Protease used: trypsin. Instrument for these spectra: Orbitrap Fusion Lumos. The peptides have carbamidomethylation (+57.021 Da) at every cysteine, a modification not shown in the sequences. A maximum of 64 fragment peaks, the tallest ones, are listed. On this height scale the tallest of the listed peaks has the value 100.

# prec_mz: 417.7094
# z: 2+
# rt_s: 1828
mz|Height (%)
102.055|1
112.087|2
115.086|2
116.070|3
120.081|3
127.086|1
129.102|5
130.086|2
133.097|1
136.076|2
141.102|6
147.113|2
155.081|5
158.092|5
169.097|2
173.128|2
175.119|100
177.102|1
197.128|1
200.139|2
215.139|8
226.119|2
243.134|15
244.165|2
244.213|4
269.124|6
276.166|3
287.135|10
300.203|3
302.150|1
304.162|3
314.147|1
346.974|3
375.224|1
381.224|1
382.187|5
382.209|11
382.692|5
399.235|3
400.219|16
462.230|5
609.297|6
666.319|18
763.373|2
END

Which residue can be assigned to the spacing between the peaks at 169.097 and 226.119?
Here the gap is 57.022, a match for glycine (G) with its residue mass of 57.021.

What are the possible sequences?
APGFGETR (confidence 0.99)

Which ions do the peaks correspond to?
  175.119 y1
  276.166 y2
  462.230 y4
  609.297 y5
  666.319 y6
  763.373 y7
  382.187 y7++
  169.097 b2
  226.119 b3
  158.092 y1-NH3
  141.102 a2
  127.086 int. PG-CO
  155.081 int. PG
  302.150 int. PGF
  102.055 immonium E
  112.087 immonium R-NH3
  120.081 immonium F

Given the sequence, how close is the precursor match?
+1.3 ppm, based on a calculated m/z of 417.7089.

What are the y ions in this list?
y1, y2, y4, y5, y6 and y7.